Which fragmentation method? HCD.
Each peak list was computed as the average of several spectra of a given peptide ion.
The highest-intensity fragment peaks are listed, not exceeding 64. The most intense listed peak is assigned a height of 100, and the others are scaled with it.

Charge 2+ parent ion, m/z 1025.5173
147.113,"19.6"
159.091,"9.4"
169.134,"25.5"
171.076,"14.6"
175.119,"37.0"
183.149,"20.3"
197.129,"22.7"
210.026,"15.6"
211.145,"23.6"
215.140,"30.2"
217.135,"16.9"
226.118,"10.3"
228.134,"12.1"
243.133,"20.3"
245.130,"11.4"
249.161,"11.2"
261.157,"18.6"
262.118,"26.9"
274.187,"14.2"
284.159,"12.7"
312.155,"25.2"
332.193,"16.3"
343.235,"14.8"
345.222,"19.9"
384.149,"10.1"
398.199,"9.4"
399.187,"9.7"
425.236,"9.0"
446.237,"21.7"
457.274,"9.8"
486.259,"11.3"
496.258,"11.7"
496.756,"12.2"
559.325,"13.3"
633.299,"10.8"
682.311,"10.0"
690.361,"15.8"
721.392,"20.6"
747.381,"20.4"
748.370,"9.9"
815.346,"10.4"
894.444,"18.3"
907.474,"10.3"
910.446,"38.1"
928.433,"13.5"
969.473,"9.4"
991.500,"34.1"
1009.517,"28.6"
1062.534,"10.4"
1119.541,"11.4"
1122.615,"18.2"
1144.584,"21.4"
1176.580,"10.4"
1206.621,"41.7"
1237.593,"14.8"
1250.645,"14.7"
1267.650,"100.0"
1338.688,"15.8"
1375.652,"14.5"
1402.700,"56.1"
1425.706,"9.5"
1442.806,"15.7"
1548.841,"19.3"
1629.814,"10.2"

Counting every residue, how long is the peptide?
A total of 20 residues.

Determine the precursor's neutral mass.
Multiplying (m/z − 1.00728) by 2 gives a neutral mass of 2049.020 Da.

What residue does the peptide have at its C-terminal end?
Lysine, i.e. K.

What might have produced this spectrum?
IPVDSNSSGALVGYMLNANK
Probability: 0.99

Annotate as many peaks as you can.
147.11 (y_1), 183.15 (a_2), 211.15 (b_2), 261.16 (y_2), 312.16 (internal PVD), 332.19 (y_3), 399.19 (internal PVDS), 425.24 (b_4), 446.24 (y_4), 559.33 (y_5), 690.36 (y_6), 910.45 (y_8), 928.43 (b_10), 1009.52 (y_9)

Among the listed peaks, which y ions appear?
y1, y2, y3, y4, y5, y6, y8 and y9.